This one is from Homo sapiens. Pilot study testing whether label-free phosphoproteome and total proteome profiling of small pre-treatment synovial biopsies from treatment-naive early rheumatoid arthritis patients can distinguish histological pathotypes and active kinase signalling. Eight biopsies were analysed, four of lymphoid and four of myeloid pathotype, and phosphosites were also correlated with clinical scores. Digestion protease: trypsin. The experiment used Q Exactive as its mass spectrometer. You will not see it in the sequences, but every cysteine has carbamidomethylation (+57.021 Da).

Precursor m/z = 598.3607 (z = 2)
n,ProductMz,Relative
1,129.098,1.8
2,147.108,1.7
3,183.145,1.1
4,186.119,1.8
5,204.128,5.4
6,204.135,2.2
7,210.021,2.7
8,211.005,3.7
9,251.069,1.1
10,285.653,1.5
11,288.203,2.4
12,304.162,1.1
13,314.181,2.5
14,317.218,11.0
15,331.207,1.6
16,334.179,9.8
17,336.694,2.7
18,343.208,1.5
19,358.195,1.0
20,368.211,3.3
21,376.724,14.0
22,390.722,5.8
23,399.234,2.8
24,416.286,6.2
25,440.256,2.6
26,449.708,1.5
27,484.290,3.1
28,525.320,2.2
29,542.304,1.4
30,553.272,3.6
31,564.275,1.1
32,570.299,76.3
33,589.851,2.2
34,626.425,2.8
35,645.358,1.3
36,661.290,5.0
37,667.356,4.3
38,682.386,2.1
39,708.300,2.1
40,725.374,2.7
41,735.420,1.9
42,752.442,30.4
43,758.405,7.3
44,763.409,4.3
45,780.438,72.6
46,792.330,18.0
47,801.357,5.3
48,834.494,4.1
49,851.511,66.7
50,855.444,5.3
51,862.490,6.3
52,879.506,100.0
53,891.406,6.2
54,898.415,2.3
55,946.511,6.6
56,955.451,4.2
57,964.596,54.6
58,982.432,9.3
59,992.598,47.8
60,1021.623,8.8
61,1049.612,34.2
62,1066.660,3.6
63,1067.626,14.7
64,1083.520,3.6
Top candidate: RLEGNPIVLGK
Confidence in the match: 0.99
Other possibilities: none
Modifications: none | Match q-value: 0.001 | Organism: Homo sapiens | Termini: one end was not made by the enzyme | Order taken from the database: R1-E3, G4-N5
Fragment matches: 204.14 [y2] | 285.65 [b5 2+] | 317.22 [y3] | 334.18 [b6 2+] | 390.72 [b7 2+] | 399.23 [b3] | 416.29 [y4] | 440.26 [b8 2+] | 542.30 [a5] | 553.27 [b5-NH3] | 570.30 [b5] | 589.85 [precursor-NH3 2+] | 626.43 [y6] | 667.36 [b6] | 752.44 [a7] | 763.41 [b7-NH3] | 780.44 [b7] | 851.51 [a8] | 879.51 [b8] | 964.60 [a9] | 992.60 [b9] | 1049.61 [b10]